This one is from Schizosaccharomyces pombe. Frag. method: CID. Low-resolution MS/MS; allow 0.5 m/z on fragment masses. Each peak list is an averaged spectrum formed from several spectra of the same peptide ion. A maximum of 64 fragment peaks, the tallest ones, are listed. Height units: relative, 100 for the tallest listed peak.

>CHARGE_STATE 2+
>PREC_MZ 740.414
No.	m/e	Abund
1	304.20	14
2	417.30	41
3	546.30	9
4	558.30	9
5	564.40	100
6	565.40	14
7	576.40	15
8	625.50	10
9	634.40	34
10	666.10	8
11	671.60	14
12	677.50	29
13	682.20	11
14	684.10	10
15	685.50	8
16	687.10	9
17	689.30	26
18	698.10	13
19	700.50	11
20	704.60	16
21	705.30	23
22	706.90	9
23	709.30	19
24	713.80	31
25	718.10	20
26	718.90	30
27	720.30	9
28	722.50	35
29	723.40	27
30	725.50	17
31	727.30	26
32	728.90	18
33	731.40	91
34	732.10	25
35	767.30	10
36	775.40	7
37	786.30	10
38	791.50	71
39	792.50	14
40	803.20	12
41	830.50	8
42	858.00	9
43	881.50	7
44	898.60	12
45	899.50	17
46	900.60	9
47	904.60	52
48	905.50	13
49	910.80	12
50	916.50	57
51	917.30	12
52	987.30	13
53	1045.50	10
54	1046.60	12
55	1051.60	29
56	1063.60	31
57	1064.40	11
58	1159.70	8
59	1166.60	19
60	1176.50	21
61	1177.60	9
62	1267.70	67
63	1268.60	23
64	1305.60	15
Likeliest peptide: LVTDFLNIFLER
Certainty: 99%
Lower-ranked matches: nothing close
Formula: C70H110N16O19; Bonds covered: 11 of 11; Source protein: Mitochondrial 15S rRNA processing factor ppr3 (ppr3, O42955); Species: Schizosaccharomyces pombe
Peak labels:
304.20: y2
417.30: y3
564.40: y4
677.50: y5
791.50: y6
904.60: y7
1051.60: y8
1166.60: y9
1267.70: y10
634.40: y10++
684.10: y11++
576.40: b5
689.30: b6
916.50: b8
1063.60: b9
1305.60: b11
546.30: y4-H2O
558.30: b5-H2O
898.60: b8-H2O
899.50: b8-NH3
1045.50: b9-H2O
1046.60: b9-NH3
1159.70: b10-NH3
775.40: a7
731.40: parent-H2O++
565.40: y4 iso1
792.50: y6 iso1
900.60: b8-NH3 iso1
905.50: y7 iso1
1064.40: b9 iso1
1268.60: y10 iso1